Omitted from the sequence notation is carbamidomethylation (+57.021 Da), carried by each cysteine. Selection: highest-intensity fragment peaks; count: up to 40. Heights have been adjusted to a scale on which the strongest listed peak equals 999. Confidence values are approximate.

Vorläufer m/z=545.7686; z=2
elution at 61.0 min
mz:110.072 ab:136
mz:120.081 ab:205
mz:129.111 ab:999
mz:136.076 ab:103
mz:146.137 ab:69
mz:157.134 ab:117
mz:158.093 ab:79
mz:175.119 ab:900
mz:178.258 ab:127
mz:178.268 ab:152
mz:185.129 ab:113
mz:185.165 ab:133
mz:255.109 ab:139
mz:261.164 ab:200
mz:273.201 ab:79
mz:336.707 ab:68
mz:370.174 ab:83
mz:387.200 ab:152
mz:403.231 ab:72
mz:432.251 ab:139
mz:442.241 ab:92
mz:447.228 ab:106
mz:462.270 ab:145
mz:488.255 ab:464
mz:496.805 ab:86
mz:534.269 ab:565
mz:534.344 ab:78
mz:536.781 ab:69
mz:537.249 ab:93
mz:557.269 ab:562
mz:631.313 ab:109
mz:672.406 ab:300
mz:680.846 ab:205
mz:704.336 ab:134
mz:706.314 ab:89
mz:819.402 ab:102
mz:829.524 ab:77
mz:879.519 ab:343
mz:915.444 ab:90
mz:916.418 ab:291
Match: DRLGDFPDR
Probability correct: 99%
Modifications: none; Calculated mass: 1089.5203 Da; Error: +2.1 ppm; Share of listed intensity explained: 48%; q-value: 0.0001; Protein match: Dual-specificity RNA methyltransferase RlmN (rlmN, Q2K3B1); Species: Rhizobium etli; Neutral mass: 1089.523 Da
Peak labels: y1 at 175.119, y3 at 387.200, y4 at 534.269, y6 at 706.314, y7 at 819.402, y8²⁺ at 488.255, b4 at 442.241, b5 at 557.269, b6 at 704.336, b8 at 916.418, y1-NH3 at 158.093, y3-NH3 at 370.174, b2-NH3 at 255.109, Imm-F at 120.081

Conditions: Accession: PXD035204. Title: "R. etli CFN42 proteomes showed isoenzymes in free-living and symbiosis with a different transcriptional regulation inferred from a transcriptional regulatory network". Sampled organism(s): Rhizobium etli CFN 42. Recorded for this sample: strain: CFN42; material: free-living cells; setting: free-living culture; time: 6 h growth; medium: minimal medium with ammonium chloride and succinate. Proteolytic enzyme: trypsin. Setup: LTQ, HCD.